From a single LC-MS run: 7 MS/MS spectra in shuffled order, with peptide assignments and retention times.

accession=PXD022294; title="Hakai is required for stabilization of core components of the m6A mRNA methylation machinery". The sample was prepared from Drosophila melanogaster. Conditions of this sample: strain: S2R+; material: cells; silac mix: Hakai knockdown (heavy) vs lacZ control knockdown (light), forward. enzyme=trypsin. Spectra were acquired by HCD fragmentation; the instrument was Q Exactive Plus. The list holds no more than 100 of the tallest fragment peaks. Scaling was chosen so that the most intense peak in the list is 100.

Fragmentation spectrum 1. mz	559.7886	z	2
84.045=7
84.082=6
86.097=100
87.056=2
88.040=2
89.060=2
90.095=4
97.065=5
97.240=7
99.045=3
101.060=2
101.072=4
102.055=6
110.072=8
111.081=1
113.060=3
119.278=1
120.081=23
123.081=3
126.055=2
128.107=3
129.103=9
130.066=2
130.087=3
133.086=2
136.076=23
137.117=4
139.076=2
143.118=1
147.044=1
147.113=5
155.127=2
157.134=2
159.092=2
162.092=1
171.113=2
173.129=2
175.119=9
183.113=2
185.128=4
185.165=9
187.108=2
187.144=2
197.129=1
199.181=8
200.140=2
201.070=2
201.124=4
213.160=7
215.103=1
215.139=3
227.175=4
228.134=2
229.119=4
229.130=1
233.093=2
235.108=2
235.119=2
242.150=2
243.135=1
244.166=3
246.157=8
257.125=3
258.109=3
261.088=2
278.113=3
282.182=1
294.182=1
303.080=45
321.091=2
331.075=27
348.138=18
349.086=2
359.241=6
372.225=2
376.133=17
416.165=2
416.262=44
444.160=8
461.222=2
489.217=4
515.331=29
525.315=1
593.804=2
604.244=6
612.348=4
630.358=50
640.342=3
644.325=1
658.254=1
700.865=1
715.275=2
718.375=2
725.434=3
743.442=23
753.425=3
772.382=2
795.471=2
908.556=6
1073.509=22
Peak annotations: [(86.097, "Imm-L/I"), (88.040, "Imm-D"), (120.081, "Imm-F"), (143.118, "internal-GL-CO"), (157.134, "internal-LA-CO"), (171.113, "internal-GL"), (175.119, "y1"), (185.128, "internal-LA"), (187.108, "internal-DV-CO"), (201.070, "a1"), (201.124, "internal-LD-CO"), (215.103, "internal-DV"), (229.119, "internal-LD"), (229.130, "y2-NH3"), (242.150, "internal-GLA"), (246.157, "y2"), (348.138, "a2"), (359.241, "y3"), (372.225, "y7++"), (376.133, "b2"), (416.262, "y4"), (461.222, "a3"), (489.217, "b3"), (515.331, "y5"), (604.244, "b4"), (612.348, "y6-H2O"), (630.358, "y6"), (725.434, "y7-H2O"), (743.442, "y7")]
Likeliest peptide: C[Nethylmaleimide]FLDVGLAR (prob. 99%)
Eluted at 147.4 min

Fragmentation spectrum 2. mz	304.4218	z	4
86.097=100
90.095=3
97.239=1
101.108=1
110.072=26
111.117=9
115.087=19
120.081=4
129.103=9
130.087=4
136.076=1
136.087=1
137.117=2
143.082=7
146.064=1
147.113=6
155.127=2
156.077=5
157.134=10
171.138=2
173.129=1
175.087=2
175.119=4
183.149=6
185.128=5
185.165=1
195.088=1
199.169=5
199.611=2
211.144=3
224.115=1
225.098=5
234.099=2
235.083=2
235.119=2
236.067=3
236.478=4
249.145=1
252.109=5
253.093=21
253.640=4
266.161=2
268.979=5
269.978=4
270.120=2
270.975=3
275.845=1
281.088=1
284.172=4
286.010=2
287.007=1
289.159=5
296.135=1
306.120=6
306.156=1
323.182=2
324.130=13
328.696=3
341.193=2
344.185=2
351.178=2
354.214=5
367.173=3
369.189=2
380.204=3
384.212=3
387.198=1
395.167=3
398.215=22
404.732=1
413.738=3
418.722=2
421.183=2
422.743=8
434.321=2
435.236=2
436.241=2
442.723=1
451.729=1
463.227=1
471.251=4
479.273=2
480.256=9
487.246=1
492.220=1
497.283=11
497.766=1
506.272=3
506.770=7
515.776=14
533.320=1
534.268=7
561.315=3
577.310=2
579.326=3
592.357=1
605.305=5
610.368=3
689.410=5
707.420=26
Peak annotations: [(86.097, "Imm-L/I"), (101.108, "Imm-K"), (110.072, "Imm-H"), (115.087, "internal-AA-CO"), (129.103, "y1-H2O"), (130.087, "y1-NH3"), (143.082, "internal-AA"), (147.113, "y1"), (157.134, "a2"), (183.149, "internal-PL-CO"), (185.128, "b2"), (195.088, "internal-GH"), (199.611, "y4++"), (211.144, "internal-PL"), (225.098, "internal-DH-CO"), (235.119, "internal-HP"), (236.478, "y7+++"), (249.145, "y5++"), (252.109, "internal-GGH"), (253.093, "internal-DH"), (266.161, "y2-H2O"), (284.172, "y2"), (323.182, "y3-H2O"), (324.130, "internal-ADH"), (341.193, "y3"), (344.185, "y10+++"), (351.178, "internal-VGGH"), (354.214, "y7++"), (380.204, "y4-H2O"), (395.167, "internal-AADH"), (398.215, "y4"), (421.183, "internal-ADHP"), (422.743, "y8++"), (463.227, "internal-DHPL"), (471.251, "y9-H2O++"), (480.256, "y9++"), (497.283, "y5"), (506.770, "y10-H2O++"), (515.776, "y10++"), (561.315, "internal-PLVGGH"), (577.310, "a6"), (605.305, "b6"), (610.368, "y6"), (707.420, "y7")]
Likeliest peptide: IAADHPLVGGHK (prob. 99%)
Eluted at 21.6 min

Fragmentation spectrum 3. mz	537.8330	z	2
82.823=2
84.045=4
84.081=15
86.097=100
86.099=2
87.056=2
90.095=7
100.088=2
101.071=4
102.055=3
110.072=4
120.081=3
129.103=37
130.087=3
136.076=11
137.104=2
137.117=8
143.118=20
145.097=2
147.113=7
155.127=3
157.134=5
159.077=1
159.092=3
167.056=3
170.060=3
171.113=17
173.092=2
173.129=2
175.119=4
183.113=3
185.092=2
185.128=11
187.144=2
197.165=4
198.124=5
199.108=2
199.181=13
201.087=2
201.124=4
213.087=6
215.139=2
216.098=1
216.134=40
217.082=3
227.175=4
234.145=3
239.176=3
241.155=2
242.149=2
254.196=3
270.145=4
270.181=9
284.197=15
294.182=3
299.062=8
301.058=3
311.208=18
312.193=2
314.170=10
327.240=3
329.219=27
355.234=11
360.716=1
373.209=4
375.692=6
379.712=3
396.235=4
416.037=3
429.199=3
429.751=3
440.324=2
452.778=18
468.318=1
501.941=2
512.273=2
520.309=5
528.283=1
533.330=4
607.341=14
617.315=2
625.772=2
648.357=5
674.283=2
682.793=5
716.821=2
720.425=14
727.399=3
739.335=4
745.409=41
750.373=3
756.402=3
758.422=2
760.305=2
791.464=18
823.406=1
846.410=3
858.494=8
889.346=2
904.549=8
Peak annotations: [(84.081, "Imm-K-NH3"), (86.097, "Imm-L/I"), (129.103, "y1-H2O"), (130.087, "y1-NH3"), (143.118, "a2"), (147.113, "y1"), (171.113, "b2"), (284.197, "b3"), (327.240, "a4"), (355.234, "b4"), (360.716, "y7++"), (396.235, "y8++"), (440.324, "a5"), (452.778, "y9++"), (468.318, "b5"), (520.309, "y5"), (607.341, "y6"), (720.425, "y7"), (791.464, "y8"), (904.549, "y9")]
Likeliest peptide: GIIALSGTSKK (prob. 99%)
Eluted at 39.2 min

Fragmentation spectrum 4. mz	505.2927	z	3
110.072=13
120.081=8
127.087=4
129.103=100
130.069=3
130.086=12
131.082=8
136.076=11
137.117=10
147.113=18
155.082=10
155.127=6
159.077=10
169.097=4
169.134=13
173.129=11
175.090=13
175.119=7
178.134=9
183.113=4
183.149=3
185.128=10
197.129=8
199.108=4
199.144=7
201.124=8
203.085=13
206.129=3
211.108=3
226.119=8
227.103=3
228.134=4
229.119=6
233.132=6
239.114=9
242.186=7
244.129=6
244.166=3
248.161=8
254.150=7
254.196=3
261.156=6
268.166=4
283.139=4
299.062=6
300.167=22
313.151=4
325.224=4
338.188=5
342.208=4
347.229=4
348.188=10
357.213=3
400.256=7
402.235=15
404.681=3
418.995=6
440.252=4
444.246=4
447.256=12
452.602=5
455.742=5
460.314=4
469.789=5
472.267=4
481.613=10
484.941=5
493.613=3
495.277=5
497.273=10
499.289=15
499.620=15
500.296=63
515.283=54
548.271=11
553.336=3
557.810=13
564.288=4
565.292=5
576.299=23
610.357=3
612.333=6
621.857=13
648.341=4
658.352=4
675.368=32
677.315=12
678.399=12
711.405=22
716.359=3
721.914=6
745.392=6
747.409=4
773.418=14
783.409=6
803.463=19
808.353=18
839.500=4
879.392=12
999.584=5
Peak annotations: [(129.103, "y1-H2O"), (130.086, "y1-NH3"), (131.082, "y2++"), (147.113, "y1"), (159.077, "b2"), (169.134, "internal-PV-CO"), (173.129, "internal-SL-CO"), (183.113, "internal-SL-H2O"), (197.129, "internal-PV"), (201.124, "internal-SL"), (211.108, "internal-VE-H2O"), (229.119, "internal-VE"), (242.186, "internal-LK"), (244.129, "y2-NH3"), (244.166, "a3"), (254.150, "b3-H2O"), (261.156, "y2"), (325.224, "internal-PVK"), (338.188, "y6++"), (348.188, "y3"), (357.213, "internal-LKD"), (400.256, "b4"), (402.235, "y7++"), (440.252, "internal-KDPV"), (444.246, "internal-SLKD"), (447.256, "y4"), (452.602, "y12+++"), (469.789, "b9++"), (481.613, "y13+++"), (497.273, "b5-H2O"), (499.289, "precursor-H2O+++"), (499.620, "precursor-NH3+++"), (500.296, "y9++"), (515.283, "b5"), (553.336, "internal-PVKVE"), (557.810, "y10++"), (576.299, "y5"), (612.333, "b6"), (621.857, "y11++"), (675.368, "y6"), (678.399, "y12++"), (711.405, "b7"), (721.914, "y13++"), (803.463, "y7"), (839.500, "b8"), (999.584, "y9")]
Likeliest peptide: ASLKDPVKVEVSNK (prob. 99%)
Eluted at 42.3 min

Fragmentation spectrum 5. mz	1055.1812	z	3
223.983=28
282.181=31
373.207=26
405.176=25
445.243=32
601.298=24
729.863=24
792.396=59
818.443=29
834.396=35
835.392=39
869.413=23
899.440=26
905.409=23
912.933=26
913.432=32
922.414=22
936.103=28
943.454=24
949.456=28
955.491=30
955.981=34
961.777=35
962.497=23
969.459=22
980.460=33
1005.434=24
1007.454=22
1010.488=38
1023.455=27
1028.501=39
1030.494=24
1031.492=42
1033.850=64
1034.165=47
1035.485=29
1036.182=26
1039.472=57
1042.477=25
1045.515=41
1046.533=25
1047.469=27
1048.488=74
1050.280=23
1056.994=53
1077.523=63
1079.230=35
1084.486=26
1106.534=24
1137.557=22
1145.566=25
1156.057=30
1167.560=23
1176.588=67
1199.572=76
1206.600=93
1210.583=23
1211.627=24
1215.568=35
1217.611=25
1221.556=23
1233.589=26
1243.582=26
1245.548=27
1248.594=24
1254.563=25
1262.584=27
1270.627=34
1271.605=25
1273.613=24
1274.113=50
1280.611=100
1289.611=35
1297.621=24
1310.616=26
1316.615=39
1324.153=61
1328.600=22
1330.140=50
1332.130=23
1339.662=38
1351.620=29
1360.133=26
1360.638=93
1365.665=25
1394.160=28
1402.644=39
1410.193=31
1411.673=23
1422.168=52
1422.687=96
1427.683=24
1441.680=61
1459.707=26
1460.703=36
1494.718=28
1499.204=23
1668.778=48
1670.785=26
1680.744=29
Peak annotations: [(282.181, "b3"), (373.207, "y3"), (445.243, "b4"), (601.298, "b6-H2O"), (792.396, "y7"), (835.392, "y15++"), (869.413, "b15++"), (912.933, "b16++"), (913.432, "b16++ isotope"), (962.497, "y9"), (1031.492, "y27+++"), (1035.485, "b18-NH3++"), (1077.523, "y10"), (1176.588, "y11"), (1199.572, "y21++"), (1221.556, "b22-NH3++"), (1310.616, "b11"), (1316.615, "y23++"), (1332.130, "b24++"), (1339.662, "y12"), (1351.620, "y24-NH3++"), (1360.133, "y24++"), (1441.680, "y25++"), (1494.718, "b13")]
Likeliest peptide: APIYSSFPHFYLADQSYVDAVSGM[Oxidation]KPEK (prob. 99%)
Eluted at 129.8 min

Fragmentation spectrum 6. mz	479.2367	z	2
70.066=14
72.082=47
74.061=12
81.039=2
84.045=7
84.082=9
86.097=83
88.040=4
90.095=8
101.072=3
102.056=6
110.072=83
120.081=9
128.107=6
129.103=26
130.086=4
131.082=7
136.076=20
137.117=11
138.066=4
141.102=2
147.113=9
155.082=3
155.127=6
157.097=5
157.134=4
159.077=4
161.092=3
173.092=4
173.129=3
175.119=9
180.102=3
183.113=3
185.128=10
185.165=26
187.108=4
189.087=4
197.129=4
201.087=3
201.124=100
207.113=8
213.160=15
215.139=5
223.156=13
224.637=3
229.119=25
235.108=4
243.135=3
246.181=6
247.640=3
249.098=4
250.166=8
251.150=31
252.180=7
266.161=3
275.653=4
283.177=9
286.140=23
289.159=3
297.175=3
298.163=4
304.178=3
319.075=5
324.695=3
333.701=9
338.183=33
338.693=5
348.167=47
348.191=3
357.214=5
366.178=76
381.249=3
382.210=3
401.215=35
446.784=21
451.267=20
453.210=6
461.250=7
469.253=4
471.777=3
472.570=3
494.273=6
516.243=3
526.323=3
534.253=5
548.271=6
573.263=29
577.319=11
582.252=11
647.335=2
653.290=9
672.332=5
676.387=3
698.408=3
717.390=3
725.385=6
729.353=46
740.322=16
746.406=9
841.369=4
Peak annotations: [(70.066, "Imm-P"), (72.082, "Imm-V"), (84.045, "Imm-E-H2O"), (86.097, "Imm-L/I"), (88.040, "a1"), (102.056, "Imm-E"), (175.119, "y1"), (201.124, "a2"), (229.119, "b2"), (286.140, "b3"), (401.215, "y3"), (516.243, "y4"), (573.263, "y5"), (672.332, "y6"), (729.353, "y7")]
Likeliest peptide: DIGVGDPER (prob. 99%)
Probably mixed in: HKLDVTSAEDYR (3+), giving b2 266.161, y2 338.183, y3 453.210, b4 494.273, y4 582.252, y5 653.290, y6 740.322, y7 841.369
Eluted at 40.9 min

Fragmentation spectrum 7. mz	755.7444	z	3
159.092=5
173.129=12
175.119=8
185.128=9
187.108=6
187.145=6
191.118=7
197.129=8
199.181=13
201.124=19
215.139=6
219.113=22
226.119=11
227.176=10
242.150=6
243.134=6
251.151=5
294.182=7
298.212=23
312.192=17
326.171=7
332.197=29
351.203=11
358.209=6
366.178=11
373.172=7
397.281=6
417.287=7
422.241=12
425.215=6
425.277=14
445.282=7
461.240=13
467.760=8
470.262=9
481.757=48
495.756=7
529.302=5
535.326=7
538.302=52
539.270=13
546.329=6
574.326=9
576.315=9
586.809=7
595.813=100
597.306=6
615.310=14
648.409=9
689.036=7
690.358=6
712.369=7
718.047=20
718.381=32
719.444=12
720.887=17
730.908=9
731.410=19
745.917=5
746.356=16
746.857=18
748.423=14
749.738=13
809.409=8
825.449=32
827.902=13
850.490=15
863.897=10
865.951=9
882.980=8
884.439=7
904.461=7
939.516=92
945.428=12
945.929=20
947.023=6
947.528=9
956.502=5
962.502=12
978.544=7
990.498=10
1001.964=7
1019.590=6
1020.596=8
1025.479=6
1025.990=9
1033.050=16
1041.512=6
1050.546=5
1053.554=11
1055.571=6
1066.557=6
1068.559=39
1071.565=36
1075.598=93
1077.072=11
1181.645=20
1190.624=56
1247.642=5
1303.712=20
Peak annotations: [(173.129, "a2"), (185.128, "internal-AL"), (199.181, "internal-LL-CO"), (201.124, "b2"), (226.119, "internal-PQ"), (227.176, "internal-LL"), (242.150, "internal-LAG"), (251.151, "internal-LH"), (294.182, "y2"), (298.212, "internal-ALL"), (326.171, "internal-IDP"), (351.203, "y3"), (366.178, "internal-HID"), (373.172, "b4"), (422.241, "y4"), (481.757, "b9++"), (535.326, "y5"), (538.302, "b10++"), (576.315, "internal-PLHID"), (586.809, "b11-H2O++"), (595.813, "b11++"), (597.306, "b6-H2O"), (615.310, "b6"), (648.409, "y6"), (689.036, "y19+++"), (712.369, "b7"), (718.047, "y20+++"), (718.381, "y20+++ isotope"), (719.444, "y7"), (720.887, "y13++"), (749.738, "precursor-H2O+++"), (809.409, "b15++"), (825.449, "b8"), (850.490, "y8"), (865.951, "b16++"), (882.980, "y16++"), (947.023, "y17++"), (947.528, "y17++ isotope"), (962.502, "b9"), (978.544, "y9"), (1033.050, "y19++"), (1075.598, "b10"), (1190.624, "b11"), (1303.712, "y12")]
Likeliest peptide: LSGDKNPLHIDPQMALLAGFK (prob. 99%)
Eluted at 130.7 min